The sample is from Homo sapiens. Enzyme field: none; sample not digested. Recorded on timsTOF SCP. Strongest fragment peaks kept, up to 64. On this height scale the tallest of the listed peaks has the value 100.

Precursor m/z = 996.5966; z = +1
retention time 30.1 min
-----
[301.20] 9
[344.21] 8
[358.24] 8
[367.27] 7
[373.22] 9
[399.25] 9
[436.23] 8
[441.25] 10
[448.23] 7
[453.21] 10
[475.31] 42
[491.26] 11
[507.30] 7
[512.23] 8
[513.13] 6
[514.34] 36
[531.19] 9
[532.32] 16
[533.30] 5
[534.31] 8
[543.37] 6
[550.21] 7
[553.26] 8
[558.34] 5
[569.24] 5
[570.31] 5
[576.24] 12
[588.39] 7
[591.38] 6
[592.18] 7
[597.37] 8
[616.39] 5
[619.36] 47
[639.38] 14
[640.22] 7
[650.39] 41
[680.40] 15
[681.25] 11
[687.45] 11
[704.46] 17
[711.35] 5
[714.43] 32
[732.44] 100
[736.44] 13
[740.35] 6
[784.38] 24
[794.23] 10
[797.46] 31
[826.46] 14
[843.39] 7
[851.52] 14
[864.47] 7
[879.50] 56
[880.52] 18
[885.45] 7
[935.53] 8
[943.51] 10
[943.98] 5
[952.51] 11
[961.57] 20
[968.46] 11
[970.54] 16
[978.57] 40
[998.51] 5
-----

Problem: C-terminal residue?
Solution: Valine (V)

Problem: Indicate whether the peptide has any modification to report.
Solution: The answer is no.

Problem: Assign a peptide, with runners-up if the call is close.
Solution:
1. KAFKGSIFV, probability 0.99

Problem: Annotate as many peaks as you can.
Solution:
- 650.39: y6
- 797.46: y7
- 475.31: b4
- 532.32: b5
- 619.36: b6
- 732.44: b7
- 879.50: b8
- 714.43: b7-H2O
- 704.46: a7
- 851.52: a8
- 978.57: precursor-H2O
- 880.52: b8 M+1

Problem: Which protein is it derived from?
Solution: Lupus La protein (SSB, P05455), residues 148 to 156.

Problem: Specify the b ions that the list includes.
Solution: b4, b5, b6, b7 and b8.